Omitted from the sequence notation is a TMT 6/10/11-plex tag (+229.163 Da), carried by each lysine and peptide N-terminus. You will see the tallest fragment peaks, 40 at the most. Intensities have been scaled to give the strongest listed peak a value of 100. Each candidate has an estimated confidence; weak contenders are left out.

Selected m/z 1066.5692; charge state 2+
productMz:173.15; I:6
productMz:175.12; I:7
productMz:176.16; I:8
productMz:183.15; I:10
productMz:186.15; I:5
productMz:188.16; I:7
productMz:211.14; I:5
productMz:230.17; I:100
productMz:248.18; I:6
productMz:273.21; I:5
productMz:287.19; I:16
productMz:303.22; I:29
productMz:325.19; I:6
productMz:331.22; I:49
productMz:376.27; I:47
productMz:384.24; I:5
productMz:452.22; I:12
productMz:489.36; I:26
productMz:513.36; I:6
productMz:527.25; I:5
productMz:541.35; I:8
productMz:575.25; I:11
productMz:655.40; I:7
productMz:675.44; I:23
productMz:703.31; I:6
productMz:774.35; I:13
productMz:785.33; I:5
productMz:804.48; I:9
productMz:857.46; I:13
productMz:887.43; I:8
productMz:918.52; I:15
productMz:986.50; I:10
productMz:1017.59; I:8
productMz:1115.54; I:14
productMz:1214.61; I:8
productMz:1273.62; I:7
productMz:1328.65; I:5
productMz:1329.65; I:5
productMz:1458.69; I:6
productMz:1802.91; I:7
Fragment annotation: {"376.27": "y1 +K", "489.36": "y2 +L", "675.44": "y3 +W", "804.48": "y4 +E", "918.52": "y5 +N", "1017.59": "y6 +V", "331.22": "b1 +T", "541.35": "b3 +PI", "655.40": "b4 +N", "857.46": "b6 +SD", "986.50": "b7 +E", "1115.54": "b8 +E", "1214.61": "b9 +V", "1328.65": "b10 +N", "303.22": "a1", "513.36": "a3", "183.15": "internal PI-CO", "211.14": "internal PI", "325.19": "internal PIN", "527.25": "internal PINSD", "230.17": "intact tag", "1329.65": "b10 13C"}
Assignment: TPINSDEEVNEWLK
Estimated confidence: 99%
Not ruled out: none found
Formula: C89[13C]8H152N20[15N]2O31
Calculated monoisotopic mass: 2131.1203 Da
Precursor mass error: +1.7 ppm
Explained intensity: 74%
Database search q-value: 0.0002
Organism: Drosophila melanogaster
Measured neutral mass: 2131.124 Da
Residues whose order the peaks leave open: P2-I3, S5-D6

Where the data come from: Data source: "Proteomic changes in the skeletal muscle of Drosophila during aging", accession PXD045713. The origin of the sample is Drosophila melanogaster. Sample conditions: run type: fraction series; strain: w1118; material: thorax (skeletal muscle), male; mixed conditions: age 1 week and 8 weeks; fraction: 9. The peptides result from digestion with trypsin. These are HCD spectra acquired on Orbitrap Fusion.